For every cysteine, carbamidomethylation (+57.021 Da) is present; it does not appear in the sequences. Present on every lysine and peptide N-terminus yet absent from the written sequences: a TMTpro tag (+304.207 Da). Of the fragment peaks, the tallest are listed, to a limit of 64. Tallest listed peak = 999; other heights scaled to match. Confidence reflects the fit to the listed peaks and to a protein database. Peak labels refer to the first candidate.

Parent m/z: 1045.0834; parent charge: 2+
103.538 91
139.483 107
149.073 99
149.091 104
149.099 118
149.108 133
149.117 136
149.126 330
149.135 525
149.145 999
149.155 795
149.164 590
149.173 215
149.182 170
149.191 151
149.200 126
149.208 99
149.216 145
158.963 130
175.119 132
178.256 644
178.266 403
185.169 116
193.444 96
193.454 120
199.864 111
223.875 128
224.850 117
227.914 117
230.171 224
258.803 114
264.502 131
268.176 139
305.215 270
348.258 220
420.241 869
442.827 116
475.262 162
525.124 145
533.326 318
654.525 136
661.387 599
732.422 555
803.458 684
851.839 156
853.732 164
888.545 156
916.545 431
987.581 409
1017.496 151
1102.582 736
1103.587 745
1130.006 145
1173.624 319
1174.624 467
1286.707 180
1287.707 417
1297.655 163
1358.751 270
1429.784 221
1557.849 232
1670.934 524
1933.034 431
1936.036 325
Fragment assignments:
mz,ion
175.119,y1
305.215,whole tag
420.241,b1
475.262,y5
533.326,b2
661.387,b3
732.422,b4
803.458,b5
888.545,a6
916.545,b6
987.581,b7
1102.582,y12
1103.587,y12 isotope
1173.624,y13
1286.707,y14
Potential peptides:
#1 DLQAALAPGSLATTAAGTR | 99%
PTMs: only the fixed ones
Formula: C83[13C]7H154N24[15N]2O30
Calculated mass: 2088.1500 Da
Precursor mass error: +1.1 ppm
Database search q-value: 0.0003
Species: Mus musculus

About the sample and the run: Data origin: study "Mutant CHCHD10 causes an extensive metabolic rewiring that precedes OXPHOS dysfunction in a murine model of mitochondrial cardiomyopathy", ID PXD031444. The analysed material came from Mus musculus. Sample conditions: material: heart. Cleaved with trypsin. Fragment spectra were generated by HCD and measured on Orbitrap Fusion Lumos.